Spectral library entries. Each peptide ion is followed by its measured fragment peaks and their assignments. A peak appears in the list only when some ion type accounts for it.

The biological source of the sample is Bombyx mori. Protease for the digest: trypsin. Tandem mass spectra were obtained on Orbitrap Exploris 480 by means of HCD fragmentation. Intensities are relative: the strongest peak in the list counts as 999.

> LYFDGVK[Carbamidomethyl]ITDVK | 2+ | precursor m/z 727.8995
228.17 76 y2-18
235.11 35 internal FD-28
246.18 565 y2
249.16 999 a2
263.10 51 internal FD
277.16 391 b2
283.14 124 internal YF-28
311.14 38 internal YF
320.13 70 internal FDG
361.21 45 y3
419.19 37 internal FDGV
426.17 53 internal YFD
455.30 35 internal GVK[Carbamidomethyl]I
458.78 90 y8^2
462.26 125 y4
515.28 109 internal K[Carbamidomethyl]ITD
575.34 127 y5
589.83 147 y10^2
760.46 225 y6
916.55 263 y8
993.55 46 b8
1031.58 345 y9
1160.64 36 y10-18
1178.65 461 y10
1209.62 104 b10
1341.71 54 y11
Probability correct: 0.90

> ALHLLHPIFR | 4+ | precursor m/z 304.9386
157.13 68 a2
158.09 70 y1-17
175.12 476 y1
183.15 280 internal PI-28
211.14 74 internal PI
223.16 352 internal LH-28
251.15 768 internal LH
266.67 859 y4^2
322.19 666 b3
335.20 275 y5^2
344.88 436 y8^3
364.24 518 internal LHL
382.57 61 y9^3
418.25 86 y3-17
435.27 589 b4
448.28 73 b8^2
477.32 80 internal LHLL
501.30 59 internal HLLH
515.30 54 y4-17
516.81 88 y8^2
532.33 999 y4
669.38 147 y5
782.47 163 b7
895.56 47 b8
Probability correct: 0.99

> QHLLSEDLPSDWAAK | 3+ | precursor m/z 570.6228
159.09 634 imm(W)
200.14 94 y2-18
201.12 105 y2-17
218.15 142 y2
248.12 110 b2-18
249.10 279 b2-17
266.13 211 b2
289.19 105 y3
300.12 208 internal PSD
332.11 94 internal SED
361.20 88 b3-18
362.18 282 b3-17
379.21 236 b3
387.69 535 y7^2
474.29 94 b4-18
475.27 308 y4
486.20 85 internal PSDW
492.30 117 b4
557.23 167 internal PSDWA
562.30 139 b5-17
677.33 410 y6
774.38 999 y7
805.39 373 b7-18
806.37 401 b7-17
823.40 371 b7
855.44 156 parent^2
Probability correct: 0.99

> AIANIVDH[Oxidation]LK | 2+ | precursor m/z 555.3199
129.10 268 y1-18
130.09 140 y1-17
147.11 217 y1
157.13 999 a2
185.13 469 b2
256.17 84 b3
260.20 92 y2
299.17 124 internal IAN
368.16 106 internal VDH[Oxidation]
370.21 83 b4
396.23 112 y3-17
413.25 87 y3
481.24 121 internal IVDH[Oxidation]
528.28 313 y4
627.35 642 y5
740.43 181 y6
854.47 150 y7
908.49 60 y8-17
925.51 369 y8
Probability correct: 0.90